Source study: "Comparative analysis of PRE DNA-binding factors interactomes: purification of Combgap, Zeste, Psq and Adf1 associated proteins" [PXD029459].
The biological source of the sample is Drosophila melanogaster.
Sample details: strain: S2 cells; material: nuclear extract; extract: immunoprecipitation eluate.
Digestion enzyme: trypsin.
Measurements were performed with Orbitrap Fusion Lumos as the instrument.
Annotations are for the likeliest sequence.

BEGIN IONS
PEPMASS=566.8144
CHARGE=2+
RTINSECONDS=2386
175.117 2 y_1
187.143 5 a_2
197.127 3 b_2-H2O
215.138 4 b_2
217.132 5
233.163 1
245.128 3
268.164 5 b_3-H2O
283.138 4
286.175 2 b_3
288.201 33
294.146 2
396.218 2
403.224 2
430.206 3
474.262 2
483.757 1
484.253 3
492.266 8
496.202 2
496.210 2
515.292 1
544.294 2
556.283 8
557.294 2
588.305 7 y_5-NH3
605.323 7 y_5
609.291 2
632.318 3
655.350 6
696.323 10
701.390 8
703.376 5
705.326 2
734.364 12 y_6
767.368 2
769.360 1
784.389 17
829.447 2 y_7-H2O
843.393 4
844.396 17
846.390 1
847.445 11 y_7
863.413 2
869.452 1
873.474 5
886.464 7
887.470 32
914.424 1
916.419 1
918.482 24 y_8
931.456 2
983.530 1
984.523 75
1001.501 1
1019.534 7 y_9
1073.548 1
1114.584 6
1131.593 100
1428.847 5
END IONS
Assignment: ITALESELTR
Confidence: 0.99
Elemental formula: C48H85N13O18
Theoretical neutral mass: 1131.6136 Da
Precursor error: +0.6 ppm
Explained intensity: 18%
Cleavages seen: 6 of 9
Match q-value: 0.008
Source protein: Dynactin subunit 1 (DCTN1-p150, P13496)
Protein positions: 1172-1181
Neutral mass: 1131.614 Da
Apparently also in the isolation window: RNEGVVEFASLSDM[+15.9949]K [z=3] - 294.146 y_2, 496.202 y_4, 556.283 b_5, 609.291 y_5, 655.350 b_6, 696.323 y_6, 784.389 b_7, 914.424 y_8, 931.456 b_8